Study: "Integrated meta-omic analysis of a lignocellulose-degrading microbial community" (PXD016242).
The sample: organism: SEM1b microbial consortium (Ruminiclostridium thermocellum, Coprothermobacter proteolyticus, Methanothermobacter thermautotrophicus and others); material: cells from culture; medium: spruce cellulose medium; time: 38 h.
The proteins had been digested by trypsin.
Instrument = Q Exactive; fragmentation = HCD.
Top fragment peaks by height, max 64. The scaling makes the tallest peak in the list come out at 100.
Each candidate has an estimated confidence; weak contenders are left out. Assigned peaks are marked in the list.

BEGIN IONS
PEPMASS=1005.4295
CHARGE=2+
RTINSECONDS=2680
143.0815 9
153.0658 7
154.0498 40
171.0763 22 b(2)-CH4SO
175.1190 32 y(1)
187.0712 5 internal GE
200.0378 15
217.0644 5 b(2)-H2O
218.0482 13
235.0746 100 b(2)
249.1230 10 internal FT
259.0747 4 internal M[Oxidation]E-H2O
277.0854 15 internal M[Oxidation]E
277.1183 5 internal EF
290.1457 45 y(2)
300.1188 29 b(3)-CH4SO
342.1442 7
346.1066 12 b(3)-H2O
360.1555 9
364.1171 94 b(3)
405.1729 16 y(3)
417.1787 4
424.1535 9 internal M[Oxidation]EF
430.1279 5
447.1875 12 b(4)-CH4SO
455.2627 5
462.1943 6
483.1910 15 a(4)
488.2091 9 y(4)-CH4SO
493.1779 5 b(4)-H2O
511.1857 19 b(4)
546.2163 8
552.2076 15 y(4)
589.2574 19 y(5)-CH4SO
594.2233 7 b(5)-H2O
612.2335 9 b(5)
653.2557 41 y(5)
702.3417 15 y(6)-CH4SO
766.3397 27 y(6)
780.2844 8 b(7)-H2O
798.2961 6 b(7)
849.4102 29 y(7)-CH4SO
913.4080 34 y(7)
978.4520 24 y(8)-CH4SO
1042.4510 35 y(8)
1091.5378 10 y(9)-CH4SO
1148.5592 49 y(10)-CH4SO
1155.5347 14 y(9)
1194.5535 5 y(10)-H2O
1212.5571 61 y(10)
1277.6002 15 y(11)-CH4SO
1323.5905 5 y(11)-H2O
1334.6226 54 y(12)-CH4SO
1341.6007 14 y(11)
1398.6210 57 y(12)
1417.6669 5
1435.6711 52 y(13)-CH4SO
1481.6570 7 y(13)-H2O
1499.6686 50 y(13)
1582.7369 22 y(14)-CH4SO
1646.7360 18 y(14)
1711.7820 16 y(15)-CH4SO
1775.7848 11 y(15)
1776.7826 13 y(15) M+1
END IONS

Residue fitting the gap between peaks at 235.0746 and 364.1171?
A gap of 129.0425 fits glutamate (E), residue mass 129.0426.

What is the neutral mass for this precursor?
2008.844 Da, which is the difference m/z − 1.00728 multiplied by 2.

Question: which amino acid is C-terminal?
Arginine, i.e. R.

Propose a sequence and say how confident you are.
SM[Oxidation]EFTGEGLEFLTM[Oxidation]DDR, probability 99%

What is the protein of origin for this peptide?
3-isopropylmalate dehydratase large subunit (leuC, L7VPK0, Thermoclostridium stercorarium), residues 195 to 211.

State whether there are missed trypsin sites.
Missed sites: 0.

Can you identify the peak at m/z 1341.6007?
The peak at m/z 1341.6007 comes from y(11), that is, the last 11 residues (EGLEFLTMDDR), charge 1+.